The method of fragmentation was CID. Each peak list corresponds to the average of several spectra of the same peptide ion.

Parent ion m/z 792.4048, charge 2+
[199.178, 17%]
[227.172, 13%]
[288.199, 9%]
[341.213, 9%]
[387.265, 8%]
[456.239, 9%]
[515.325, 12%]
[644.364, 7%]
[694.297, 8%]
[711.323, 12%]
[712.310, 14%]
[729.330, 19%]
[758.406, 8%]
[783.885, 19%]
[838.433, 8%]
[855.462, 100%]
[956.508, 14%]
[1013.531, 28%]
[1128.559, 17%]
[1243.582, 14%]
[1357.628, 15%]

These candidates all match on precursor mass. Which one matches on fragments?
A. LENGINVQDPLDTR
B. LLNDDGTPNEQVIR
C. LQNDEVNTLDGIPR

Chosen: B (LLNDDGTPNEQVIR).

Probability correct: 99%
Ions assigned: 199.18 is a2; 227.17 is b2; 288.20 is y2; 341.21 is b3; 387.27 is y3; 456.24 is b4; 515.33 is y4; 644.36 is y5; 711.32 is b7-H2O; 712.31 is b7-NH3; 729.33 is b7; 758.41 is y6; 783.89 is precursor-NH3++; 838.43 is y7-NH3; 855.46 is y7; 956.51 is y8; 1013.53 is y9; 1128.56 is y10; 1243.58 is y11; 1357.63 is y12